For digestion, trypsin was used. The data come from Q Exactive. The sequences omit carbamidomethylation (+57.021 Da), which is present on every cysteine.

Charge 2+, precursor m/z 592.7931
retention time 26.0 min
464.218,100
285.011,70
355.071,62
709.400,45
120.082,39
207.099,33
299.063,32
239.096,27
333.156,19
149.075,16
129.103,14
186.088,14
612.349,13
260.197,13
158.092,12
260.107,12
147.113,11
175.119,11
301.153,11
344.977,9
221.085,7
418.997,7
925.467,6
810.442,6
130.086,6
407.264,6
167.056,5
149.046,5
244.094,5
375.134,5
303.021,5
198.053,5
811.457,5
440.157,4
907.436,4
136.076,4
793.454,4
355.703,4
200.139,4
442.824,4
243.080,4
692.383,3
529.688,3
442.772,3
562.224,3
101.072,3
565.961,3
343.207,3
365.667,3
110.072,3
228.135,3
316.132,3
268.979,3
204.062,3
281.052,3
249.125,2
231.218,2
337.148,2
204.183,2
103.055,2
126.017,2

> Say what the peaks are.
ion	m/z
imm. Q	101.072
y1-NH3	158.092
y1	175.119
b2-NH3	243.080
b2	260.107
y3	343.207
b3	375.134
y6	612.349
y7-NH3	692.383
y7	709.400
y8	810.442
y9	925.467

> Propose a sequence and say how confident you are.
MQDTPPTAPAR
P(correct): 99%

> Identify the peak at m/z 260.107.
The peak at m/z 260.107 is b2: the first 2 residues (MQ), charge 1+.

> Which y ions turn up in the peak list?
y1, y3, y6, y7, y8 and y9.

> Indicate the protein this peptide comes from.
AmmeMemoRadiSam system radical SAM enzyme (amrS, A0A0B7GXE0, Treponema phagedenis), residues 254 to 264.

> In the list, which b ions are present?
b2 and b3.